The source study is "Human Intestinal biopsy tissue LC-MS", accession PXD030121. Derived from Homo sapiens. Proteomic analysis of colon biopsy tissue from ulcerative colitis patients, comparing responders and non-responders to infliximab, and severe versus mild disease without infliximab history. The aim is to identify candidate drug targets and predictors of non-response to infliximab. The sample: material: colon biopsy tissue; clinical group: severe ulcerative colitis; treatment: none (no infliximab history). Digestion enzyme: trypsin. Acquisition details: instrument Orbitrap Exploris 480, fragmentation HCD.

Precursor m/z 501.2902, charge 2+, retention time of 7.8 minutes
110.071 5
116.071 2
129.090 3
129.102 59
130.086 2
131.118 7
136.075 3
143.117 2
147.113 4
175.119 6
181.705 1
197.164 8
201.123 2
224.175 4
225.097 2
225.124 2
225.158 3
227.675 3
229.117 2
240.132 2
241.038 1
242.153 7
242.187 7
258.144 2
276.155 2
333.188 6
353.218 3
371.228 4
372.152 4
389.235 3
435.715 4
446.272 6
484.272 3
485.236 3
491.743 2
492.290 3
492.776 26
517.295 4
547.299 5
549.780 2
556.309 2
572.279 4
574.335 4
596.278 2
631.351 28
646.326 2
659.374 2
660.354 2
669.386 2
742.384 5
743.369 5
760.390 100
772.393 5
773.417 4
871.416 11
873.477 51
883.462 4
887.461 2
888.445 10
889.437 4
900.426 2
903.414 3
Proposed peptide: KLEGQISAR [99%]
Calculated mass: 1000.5665 Da; Error: -0.7 ppm; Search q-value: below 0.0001; Species: Homo sapiens; Order not fixed by the main ion series: S7-A8
Peak assignments:
mz,ion
760.390,y(7)
873.477,y(8)
631.351,y(6)
492.776,p-17(2+)
242.187,b(2)
175.119,y(1)
446.272,y(4)
333.188,y(3)
743.369,y(7)-17
742.384,y(7)-18
371.228,b(3)
224.175,b(2)-18
574.335,y(5)
353.218,b(3)-18
225.158,b(2)-17
492.290,p-18(2+)
201.123,IS internal
669.386,b(6)
556.309,b(5)